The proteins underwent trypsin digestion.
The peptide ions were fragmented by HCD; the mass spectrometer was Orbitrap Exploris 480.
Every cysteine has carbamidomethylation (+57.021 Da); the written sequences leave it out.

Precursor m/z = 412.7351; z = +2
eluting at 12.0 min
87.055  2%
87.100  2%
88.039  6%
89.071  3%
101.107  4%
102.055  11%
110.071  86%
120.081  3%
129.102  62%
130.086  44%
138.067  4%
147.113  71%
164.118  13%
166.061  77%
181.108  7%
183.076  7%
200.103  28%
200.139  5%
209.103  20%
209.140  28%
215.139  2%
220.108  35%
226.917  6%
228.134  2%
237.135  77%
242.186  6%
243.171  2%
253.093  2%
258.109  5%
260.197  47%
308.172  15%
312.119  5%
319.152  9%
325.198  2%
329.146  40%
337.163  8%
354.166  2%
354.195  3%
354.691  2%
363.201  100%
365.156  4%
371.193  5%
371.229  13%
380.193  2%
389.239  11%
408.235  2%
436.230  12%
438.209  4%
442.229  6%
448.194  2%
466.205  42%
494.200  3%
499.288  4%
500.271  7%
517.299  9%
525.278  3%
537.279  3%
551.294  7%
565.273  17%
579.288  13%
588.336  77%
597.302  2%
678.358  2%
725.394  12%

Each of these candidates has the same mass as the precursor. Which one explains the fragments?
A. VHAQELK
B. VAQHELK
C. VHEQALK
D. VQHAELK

Option: A; peptide: VHAQELK.

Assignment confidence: 0.99
Peak identities:
* 147.113 = y1
* 260.197 = y2
* 389.239 = y3
* 517.299 = y4
* 588.336 = y5
* 725.394 = y6
* 363.201 = y6++
* 237.135 = b2
* 308.172 = b3
* 436.230 = b4
* 565.273 = b5
* 678.358 = b6
* 129.102 = y1-H2O
* 130.086 = y1-NH3
* 242.186 = y2-H2O
* 243.171 = y2-NH3
* 371.229 = y3-H2O
* 499.288 = y4-H2O
* 500.271 = y4-NH3
* 354.195 = y6-H2O++
* 354.691 = y6-NH3++
* 209.140 = a2
* 408.235 = a4
* 537.279 = a5
* 181.108 = internal HA-CO
* 200.103 = internal AQ
* 209.103 = internal HA
* 258.109 = internal QE
* 329.146 = internal AQE
* 337.163 = internal HAQ
* 371.193 = internal QEL
* 442.229 = internal AQEL
* 466.205 = internal HAQE
* 101.107 = Imm-K
* 102.055 = Imm-E
* 110.071 = Imm-H